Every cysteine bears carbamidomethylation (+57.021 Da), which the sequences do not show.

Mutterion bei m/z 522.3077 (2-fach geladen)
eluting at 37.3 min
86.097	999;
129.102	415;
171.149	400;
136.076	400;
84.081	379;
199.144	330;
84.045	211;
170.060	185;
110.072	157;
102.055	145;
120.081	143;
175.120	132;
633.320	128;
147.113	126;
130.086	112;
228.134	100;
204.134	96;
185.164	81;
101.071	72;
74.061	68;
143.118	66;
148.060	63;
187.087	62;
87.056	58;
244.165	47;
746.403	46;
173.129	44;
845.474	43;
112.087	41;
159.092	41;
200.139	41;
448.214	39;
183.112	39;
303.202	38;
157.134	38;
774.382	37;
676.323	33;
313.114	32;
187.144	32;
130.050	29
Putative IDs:
1. VVVIGDSAVGK (99%)
Formula: C46H82N12O15 | Calculated mass: 1042.6023 Da | Error: -1.4 ppm | Bonds covered: 6 of 10 | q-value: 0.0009
Annotated peaks: y_1 (147.113), y_2 (204.134), y_3 (303.202), y_7 (633.320), y_8 (746.403), y_9 (845.474), b_2 (199.144), y_1-H2O (129.102), y_1-NH3 (130.086), a_2 (171.149), int(AVG) (228.134), imm(K-NH3) (84.081), imm(L/I) (86.097)

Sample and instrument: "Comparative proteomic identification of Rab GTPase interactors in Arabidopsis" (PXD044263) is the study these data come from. Species: Arabidopsis thaliana. The peptides result from digestion with trypsin. Data acquired on Q Exactive.